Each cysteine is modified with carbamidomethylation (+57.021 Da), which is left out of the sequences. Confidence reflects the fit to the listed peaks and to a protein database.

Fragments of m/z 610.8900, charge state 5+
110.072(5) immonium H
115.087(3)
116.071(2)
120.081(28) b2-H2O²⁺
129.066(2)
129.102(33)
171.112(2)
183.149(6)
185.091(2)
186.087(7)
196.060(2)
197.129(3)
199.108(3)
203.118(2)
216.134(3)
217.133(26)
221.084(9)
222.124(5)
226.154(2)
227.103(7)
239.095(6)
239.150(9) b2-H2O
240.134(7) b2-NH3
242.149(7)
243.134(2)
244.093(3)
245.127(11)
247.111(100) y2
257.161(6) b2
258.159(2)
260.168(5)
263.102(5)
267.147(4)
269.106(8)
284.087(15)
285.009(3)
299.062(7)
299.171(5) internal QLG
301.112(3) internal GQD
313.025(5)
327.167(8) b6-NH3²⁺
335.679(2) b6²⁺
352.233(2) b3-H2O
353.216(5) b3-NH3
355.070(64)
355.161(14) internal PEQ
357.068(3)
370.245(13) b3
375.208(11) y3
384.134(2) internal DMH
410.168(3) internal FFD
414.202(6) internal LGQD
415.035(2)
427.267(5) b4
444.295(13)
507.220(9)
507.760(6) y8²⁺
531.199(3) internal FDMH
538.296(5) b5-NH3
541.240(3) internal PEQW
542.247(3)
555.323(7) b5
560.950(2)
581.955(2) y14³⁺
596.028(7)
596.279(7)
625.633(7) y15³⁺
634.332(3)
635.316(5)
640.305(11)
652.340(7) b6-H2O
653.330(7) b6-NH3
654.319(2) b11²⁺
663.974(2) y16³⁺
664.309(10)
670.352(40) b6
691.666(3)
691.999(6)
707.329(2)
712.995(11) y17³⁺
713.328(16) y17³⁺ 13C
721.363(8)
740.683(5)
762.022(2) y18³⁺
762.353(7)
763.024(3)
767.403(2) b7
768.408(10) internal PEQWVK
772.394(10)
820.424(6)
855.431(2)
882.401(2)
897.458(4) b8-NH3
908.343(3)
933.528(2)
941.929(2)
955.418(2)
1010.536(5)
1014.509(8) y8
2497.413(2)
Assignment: KQLGQDPFFDMHMM(ox)VSKPEQWVKPM
Chance of being right: 40%
Other possibilities: KQLGQDPFFDMHM(ox)MVSKPEQWVKPM (30%); KQLGQDPFFDM(ox)HMMVSKPEQWVKPM (20%)
Positional isomers that this scan does not fully resolve.
Observed mass: 3049.414 Da

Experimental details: The sample originates from Homo sapiens. Fragmentation technique: HCD.